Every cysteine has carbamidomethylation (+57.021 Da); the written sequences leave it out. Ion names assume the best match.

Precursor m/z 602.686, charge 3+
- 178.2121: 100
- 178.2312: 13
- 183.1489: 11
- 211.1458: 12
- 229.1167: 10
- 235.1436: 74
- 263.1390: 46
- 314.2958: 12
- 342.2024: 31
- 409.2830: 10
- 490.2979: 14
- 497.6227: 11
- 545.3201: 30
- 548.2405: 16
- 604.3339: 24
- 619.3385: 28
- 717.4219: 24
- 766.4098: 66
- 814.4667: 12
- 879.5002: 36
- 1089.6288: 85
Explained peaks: int(IP-CO) 183.1489; int(IP) 211.1458; int(LD) 229.1167; a2 235.1436; b2 263.1390; int(ILD) 342.2024; y3 490.2979; y8++ 545.3201; b5 604.3339; y4 619.3385; b6 717.4219; y5 766.4098; b7 814.4667; y6 879.5002; y8 1089.6288
Proposed sequence: YVILDIPLLFETK(gg)K (confidence 99%)
Chemical formula: C87H140N18O23; Monoisotopic mass: 1805.0339 Da; Explained intensity: 76%; Source protein: Dephospho-CoA kinase domain-containing protein (DCAKD, Q8WVC6); Position in protein: 109-122; Organism: Homo sapiens; Order taken from the database: Y1-V2, I3-D5, T12-K14

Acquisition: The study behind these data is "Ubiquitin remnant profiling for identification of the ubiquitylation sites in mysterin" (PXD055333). The sample was prepared from Homo sapiens. The sample: strain: HEK293T; material: cells; genotype: mysterin wild type overexpression; extract: K-ε-GG ubiquitin remnant peptide enrichment. The peptides result from digestion with trypsin. The peptide ions were fragmented by HCD; the mass spectrometer was Orbitrap Fusion Lumos.